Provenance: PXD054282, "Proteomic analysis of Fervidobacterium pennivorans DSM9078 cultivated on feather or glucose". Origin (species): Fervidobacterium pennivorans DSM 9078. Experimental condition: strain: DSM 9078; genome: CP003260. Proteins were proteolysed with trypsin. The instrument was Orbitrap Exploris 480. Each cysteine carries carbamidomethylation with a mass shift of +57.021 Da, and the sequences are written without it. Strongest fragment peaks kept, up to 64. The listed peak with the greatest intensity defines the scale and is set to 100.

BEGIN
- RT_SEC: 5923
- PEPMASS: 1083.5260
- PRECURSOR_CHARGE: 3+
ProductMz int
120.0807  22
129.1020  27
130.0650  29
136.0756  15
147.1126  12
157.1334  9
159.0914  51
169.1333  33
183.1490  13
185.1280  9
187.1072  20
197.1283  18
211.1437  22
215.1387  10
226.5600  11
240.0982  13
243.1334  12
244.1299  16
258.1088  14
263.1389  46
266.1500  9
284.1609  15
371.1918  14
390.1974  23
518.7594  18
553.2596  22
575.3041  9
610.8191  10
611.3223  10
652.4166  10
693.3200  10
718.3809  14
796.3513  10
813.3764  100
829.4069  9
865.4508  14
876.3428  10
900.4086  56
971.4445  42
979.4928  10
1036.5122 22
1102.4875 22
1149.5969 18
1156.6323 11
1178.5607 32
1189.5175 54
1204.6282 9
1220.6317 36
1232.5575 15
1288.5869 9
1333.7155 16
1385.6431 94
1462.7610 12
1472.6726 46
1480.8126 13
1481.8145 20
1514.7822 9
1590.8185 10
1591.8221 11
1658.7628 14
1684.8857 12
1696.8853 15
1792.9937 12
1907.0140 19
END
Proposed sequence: KM(+15.99)IDTLFNGLAIEQWSPVSMASPYYNEK - 99%
Mods: oxidation on M2; Formula: C147H222N34O45S2; Calculated mass: 3247.5570 Da; Matched intensity: 76%; Bond coverage: 20 of 27; Residues whose order the peaks leave open: K1-L6, P23-Y24, N26-E27
Fragment ions: immonium F (120.0807), y1-H2O (129.1020), immonium Y (136.0756), y1 (147.1126), int LA-CO (157.1334), immonium W (159.0914), int PV-CO (169.1333), int LA (185.1280), int VS (187.1072), int PV (197.1283), int TL (215.1387), int EQ-H2O (240.0982), int IE (243.1334), int EQ (258.1088), int SPV-H2O (266.1500), int SPV (284.1609), int IEQ (371.1918), y3 (390.1974), b9²⁺ (518.7594), y4 (553.2596), b10²⁺ (575.3041), b11²⁺ (610.8191), b11²⁺ iso1 (611.3223), y12²⁺ (693.3200), b6 (718.3809), y6-NH3 (796.3513), y6 (813.3764), b7 (865.4508), y7 (900.4086), y8 (971.4445), b8 (979.4928), b9 (1036.5122), y9 (1102.4875), b10 (1149.5969), b11-CH4SO (1156.6323), y10 (1189.5175), b11 (1220.6317), y11 (1288.5869), b12 (1333.7155), y12 (1385.6431), b13 (1462.7610), y13 (1472.6726), b14 (1590.8185), b14 iso1 (1591.8221), y14 (1658.7628)